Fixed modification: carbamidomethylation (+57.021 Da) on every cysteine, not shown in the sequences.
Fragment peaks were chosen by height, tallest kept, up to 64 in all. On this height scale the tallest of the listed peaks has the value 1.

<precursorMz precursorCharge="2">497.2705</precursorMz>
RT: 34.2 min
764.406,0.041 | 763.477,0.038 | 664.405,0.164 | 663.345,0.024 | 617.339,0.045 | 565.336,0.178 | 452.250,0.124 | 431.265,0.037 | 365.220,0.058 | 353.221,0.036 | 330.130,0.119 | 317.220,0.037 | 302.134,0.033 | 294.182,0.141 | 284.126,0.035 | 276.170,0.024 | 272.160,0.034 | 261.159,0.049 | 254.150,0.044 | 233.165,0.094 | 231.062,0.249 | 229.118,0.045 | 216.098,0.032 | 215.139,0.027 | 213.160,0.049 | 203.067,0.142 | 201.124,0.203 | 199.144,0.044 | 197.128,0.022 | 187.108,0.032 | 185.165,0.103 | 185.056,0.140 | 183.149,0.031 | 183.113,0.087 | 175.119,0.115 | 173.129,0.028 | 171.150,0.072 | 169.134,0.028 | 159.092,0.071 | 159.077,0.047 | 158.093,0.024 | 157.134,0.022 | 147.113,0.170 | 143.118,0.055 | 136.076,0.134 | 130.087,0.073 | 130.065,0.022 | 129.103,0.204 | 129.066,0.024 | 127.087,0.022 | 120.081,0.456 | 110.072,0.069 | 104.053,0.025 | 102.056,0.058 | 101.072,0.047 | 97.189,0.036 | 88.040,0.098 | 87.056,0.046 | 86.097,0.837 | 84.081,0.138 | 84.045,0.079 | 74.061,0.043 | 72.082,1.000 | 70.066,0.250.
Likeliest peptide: DDVVISAFK (99%)
PTMs: none | Monoisotopic mass: 992.5179 Da | Bond coverage: 7 of 8 | Specificity: one end was not made by the enzyme | Order not fixed by the main ion series: none
Ions assigned: imm(V) at 72.082 | imm(K-17) at 84.081 | imm(L/I) at 86.097 | a1 at 88.040 | imm(F) at 120.081 | y1-18 at 129.103 | y1-17 at 130.087 | y1 at 147.113 | int(SA) at 159.077 | int(VV-28) at 171.150 | int(IS-28) at 173.129 | int(IS-18) at 183.113 | int(VI-28) at 185.165 | int(VV) at 199.144 | int(IS) at 201.124 | a2 at 203.067 | int(VI) at 213.160 | b2 at 231.062 | int(ISA-18) at 254.150 | int(ISA) at 272.160 | y2-18 at 276.170 | y2 at 294.182 | a3 at 302.134 | b3 at 330.130 | y3 at 365.220 | y4 at 452.250 | y5 at 565.336 | y6 at 664.405 | y7 at 763.477

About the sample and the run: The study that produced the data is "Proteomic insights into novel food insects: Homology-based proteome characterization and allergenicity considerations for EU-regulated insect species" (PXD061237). The sample: material: dried whole insect powder. Proteolytic enzyme: trypsin. Acquisition instrument: Q Exactive HF.